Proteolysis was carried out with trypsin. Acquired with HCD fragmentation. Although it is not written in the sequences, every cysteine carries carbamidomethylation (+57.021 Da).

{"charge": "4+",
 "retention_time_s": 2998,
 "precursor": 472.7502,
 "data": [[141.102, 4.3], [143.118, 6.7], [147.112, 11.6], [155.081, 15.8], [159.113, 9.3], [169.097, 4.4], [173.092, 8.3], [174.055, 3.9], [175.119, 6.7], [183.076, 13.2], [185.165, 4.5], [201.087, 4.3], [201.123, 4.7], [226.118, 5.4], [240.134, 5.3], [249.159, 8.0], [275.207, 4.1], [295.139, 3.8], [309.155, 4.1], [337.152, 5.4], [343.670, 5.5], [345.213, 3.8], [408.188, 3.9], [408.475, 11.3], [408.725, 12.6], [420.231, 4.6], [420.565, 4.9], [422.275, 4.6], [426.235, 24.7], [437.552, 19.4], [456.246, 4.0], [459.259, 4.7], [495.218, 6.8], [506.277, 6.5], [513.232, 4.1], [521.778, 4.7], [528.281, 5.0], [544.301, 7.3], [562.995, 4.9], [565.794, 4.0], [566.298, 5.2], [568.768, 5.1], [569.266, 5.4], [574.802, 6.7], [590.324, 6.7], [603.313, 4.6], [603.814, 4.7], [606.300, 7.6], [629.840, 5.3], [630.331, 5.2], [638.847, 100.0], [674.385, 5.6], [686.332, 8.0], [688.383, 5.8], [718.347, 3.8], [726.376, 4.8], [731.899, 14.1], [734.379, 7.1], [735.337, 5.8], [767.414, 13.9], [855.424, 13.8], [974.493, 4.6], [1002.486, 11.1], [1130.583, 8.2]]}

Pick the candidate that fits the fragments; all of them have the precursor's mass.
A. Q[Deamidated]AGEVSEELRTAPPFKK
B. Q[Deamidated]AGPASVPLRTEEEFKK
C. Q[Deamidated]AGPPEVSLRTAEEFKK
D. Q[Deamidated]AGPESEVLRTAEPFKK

Answer: B
Matched b and y ions: 5 for A, 13 for B, 6 for C and 6 for D.

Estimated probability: 99%
Annotated peaks:
PA-CO internal: 141.102
y(1): 147.112
GP internal: 155.081
PA internal: 169.097
a(2): 173.092
b(2)-H2O: 183.076
b(2): 201.087
AGP internal: 226.118
y(2): 275.207
b(4)-H2O: 337.152
b(5)-H2O: 408.188
y(14)(4+): 408.475
y(14)(4+) iso1: 408.725
y(3): 422.275
y(10)(3+): 426.235
y(11)(3+): 459.259
b(6)-H2O: 495.218
b(6): 513.232
y(14)(3+): 544.301
y(9)(2+): 590.324
y(10)-H2O(2+): 629.840
y(10)-NH3(2+): 630.331
y(10)(2+): 638.847
y(11)(2+): 688.383
PLRTEE internal: 726.376
y(12)(2+): 731.899
y(13)(2+): 767.414